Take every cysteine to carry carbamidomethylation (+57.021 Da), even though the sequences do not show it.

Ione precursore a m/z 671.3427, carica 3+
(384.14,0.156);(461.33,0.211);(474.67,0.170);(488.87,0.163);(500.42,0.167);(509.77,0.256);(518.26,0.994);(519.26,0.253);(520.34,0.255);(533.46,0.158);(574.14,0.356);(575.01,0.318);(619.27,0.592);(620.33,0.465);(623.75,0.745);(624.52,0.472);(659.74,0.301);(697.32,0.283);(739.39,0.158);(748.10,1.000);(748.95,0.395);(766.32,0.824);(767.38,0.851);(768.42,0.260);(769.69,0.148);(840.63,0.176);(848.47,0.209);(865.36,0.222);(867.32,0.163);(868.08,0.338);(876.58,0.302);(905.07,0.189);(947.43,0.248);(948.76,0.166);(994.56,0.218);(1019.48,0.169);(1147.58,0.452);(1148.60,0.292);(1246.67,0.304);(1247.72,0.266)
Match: FLSQPFQVAEVFTGQEGK
ID confidence: secure
Other candidates: none found
Precursor error: +0.6 ppm | Intensity explained: 71% | Backbone bonds with an ion: 11 of 17 | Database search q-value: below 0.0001 | Precursor neutral mass: 2011.006 Da
Peak identities:
| m/z | ion |
|---|---|
| 384.14 | y7++ |
| 461.33 | y4 |
| 488.87 | y9-H2O++ |
| 509.77 | b9++ |
| 518.26 | y5 |
| 519.26 | y5 M+1 |
| 533.46 | y10++ |
| 574.14 | b10++ |
| 619.27 | y6 |
| 623.75 | b11++ |
| 697.32 | b12++ |
| 748.10 | b13++ |
| 766.32 | y7 |
| 767.38 | b14-H2O++ |
| 840.63 | b15++ |
| 848.47 | b7 |
| 865.36 | y8 |
| 876.58 | y16++ |
| 905.07 | b16++ |
| 947.43 | b8 |
| 994.56 | y9 |
| 1147.58 | b10 |
| 1148.60 | b10 M+1 |
| 1246.67 | b11 |
| 1247.72 | b11 M+1 |

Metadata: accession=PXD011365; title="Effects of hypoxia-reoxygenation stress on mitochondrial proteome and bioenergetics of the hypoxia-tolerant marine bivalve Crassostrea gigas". The sample material stems from Magallana gigas. Proteolysis was carried out with trypsin. Low-resolution MS/MS; allow 0.5 m/z on fragment masses.